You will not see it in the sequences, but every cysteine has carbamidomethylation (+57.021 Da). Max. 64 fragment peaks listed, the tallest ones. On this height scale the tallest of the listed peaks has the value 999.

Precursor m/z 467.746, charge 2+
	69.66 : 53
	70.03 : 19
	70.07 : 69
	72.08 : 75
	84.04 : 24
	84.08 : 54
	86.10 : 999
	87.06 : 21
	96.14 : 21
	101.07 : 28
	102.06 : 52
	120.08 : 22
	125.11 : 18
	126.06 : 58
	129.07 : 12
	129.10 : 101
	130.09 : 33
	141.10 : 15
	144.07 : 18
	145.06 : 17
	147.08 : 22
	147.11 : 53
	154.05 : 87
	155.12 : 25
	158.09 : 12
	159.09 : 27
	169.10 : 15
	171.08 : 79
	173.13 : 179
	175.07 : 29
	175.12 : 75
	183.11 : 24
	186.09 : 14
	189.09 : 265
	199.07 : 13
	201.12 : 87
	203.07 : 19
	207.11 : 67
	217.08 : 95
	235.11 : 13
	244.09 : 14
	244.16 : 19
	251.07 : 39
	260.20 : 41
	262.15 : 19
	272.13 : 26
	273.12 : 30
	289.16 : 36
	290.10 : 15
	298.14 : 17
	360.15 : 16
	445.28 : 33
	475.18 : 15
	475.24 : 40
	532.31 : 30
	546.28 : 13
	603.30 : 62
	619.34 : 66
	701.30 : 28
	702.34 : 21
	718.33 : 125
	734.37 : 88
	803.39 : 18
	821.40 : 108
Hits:
  LSDSSGQLK [99%]
Mods: none
Molecular formula: C38H67N11O16
Intensity explained: 56%
Bond coverage: 7 of 8
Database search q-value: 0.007
Ion assignments:
84.04,imm(Q-NH3)
84.08,imm(K-NH3)
86.10,imm(L/I)
101.07,imm(Q)
129.10,y(1)-H2O
130.09,y(1)-NH3
145.06,int SG
147.08,int SS-CO
147.11,y(1)
158.09,int GQ-CO
173.13,a(2)
175.07,int SS
183.11,b(2)-H2O
186.09,int GQ
201.12,b(2)
203.07,int SD
260.20,y(2)
273.12,int SGQ
290.10,int SDS
298.14,b(3)-H2O
360.15,int SSGQ
445.28,y(4)
532.31,y(5)
619.34,y(6)
734.37,y(7)
803.39,y(8)-H2O
821.40,y(8)

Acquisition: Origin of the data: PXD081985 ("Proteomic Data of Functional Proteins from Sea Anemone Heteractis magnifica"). Proteins of the sea anemone Heteractis magnifica tentacle and column were profiled by integrating transcriptome and shotgun proteomics to catalogue venom and functional protein families. This deposit holds tissue proteome runs; the tissues were compared descriptively. Conditions of this sample: organism: Heteractis magnifica; material: tentacle tissue. Protein cleavage by trypsin. The peptide ions were fragmented by HCD; the mass spectrometer was Q Exactive.